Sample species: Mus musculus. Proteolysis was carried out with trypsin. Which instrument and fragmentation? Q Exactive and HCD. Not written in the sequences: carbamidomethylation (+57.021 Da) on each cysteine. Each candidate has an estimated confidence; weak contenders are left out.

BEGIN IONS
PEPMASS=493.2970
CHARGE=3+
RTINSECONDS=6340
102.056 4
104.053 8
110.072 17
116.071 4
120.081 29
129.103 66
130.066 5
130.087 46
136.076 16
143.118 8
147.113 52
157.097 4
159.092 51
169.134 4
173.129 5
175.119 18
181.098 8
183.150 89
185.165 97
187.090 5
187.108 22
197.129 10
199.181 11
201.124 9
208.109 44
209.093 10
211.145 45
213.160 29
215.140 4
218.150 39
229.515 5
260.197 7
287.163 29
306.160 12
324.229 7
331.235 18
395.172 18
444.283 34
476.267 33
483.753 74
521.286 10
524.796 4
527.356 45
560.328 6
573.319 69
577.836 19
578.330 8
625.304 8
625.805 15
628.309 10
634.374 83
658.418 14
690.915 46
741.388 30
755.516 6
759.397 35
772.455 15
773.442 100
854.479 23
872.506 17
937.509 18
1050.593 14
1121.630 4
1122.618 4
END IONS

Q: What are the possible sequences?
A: PLLIQRDDPVLAK (confidence 99%)

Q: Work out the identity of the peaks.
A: y(1) 147.113 | y(2) 218.150 | y(3) 331.235 | y(5) 527.356 | y(9)^2+ 521.286 | y(10)^2+ 577.836 | y(11)^2+ 634.374 | y(12)^2+ 690.915 | b(2) 211.145 | b(3) 324.229 | b(8)^2+ 476.267 | b(9)^2+ 524.796 | y(1)-H2O 129.103 | y(1)-NH3 130.087 | y(2)-NH3 201.124 | a(2) 183.150

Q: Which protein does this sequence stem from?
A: Ribosomal oxygenase 2 (Riox2, Q8CD15), residues 63 to 75.